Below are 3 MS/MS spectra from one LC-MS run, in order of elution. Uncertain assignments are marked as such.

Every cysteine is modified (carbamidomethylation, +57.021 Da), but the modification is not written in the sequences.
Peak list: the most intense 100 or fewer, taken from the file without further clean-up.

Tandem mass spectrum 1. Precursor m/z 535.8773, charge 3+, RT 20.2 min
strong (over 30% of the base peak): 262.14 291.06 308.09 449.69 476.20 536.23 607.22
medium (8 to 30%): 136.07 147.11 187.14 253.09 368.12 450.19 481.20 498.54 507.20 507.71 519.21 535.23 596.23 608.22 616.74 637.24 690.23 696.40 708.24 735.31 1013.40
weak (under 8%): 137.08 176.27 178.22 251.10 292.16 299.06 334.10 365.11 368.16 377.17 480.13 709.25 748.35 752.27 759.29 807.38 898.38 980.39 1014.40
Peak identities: nothing assigned
Leading candidate: not identified
Neutral mass: 1604.610 Da

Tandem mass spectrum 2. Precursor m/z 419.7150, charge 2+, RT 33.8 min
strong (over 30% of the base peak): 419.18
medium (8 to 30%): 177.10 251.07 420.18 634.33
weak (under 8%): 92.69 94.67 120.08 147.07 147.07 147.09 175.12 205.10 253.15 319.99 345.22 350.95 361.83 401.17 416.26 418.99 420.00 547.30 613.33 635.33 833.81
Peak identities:
175.12  y1 +R
345.22  y3 +LG
416.26  y4 +A
547.30  y5 +M
634.33  y6 +S
205.10  b2 +GF
177.10  a2
120.08  imm. F
635.33  y6 iso1
Leading candidate: GFSMALGR
P(correct): 95%
Mods: none
Protein: Lysylphosphatidylglycerol biosynthesis bifunctional protein LysX (lysX, A0QYV1)
Protein's organism: Mycolicibacterium smegmatis
Neutral mass: 837.415 Da
Order not fixed by the main ion series: G1-F2, L6-G7

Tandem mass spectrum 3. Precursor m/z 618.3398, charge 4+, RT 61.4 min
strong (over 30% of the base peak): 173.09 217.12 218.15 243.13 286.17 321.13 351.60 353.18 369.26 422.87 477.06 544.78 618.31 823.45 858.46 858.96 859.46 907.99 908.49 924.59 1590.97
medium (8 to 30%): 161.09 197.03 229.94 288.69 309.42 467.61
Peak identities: nothing assigned
Leading candidate: not identified
Neutral mass: 2469.330 Da

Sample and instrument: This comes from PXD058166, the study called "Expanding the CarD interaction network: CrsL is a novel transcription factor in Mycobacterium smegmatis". Origin (species): Mycolicibacterium smegmatis. Anti-FLAG M2 resin immunoprecipitation from lysates, elution with 3x FLAG peptide, tryptic digestion; nanoLC on Acclaim PepMap100 50 cm column coupled to Orbitrap Fusion Lumos, label-free. Recorded for this sample: material: cells; genotype: CarD-FLAG; treatment: anhydrotetracycline induction; dose: 1 ng/mL anhydrotetracycline; time: stationary phase (24 h); medium: Middlebrook 7H9 with 0.2% glycerol and 0.05% Tween 80; extract: anti-FLAG immunoprecipitation eluate. The digesting enzyme was trypsin. Setup: Orbitrap Fusion Lumos, HCD.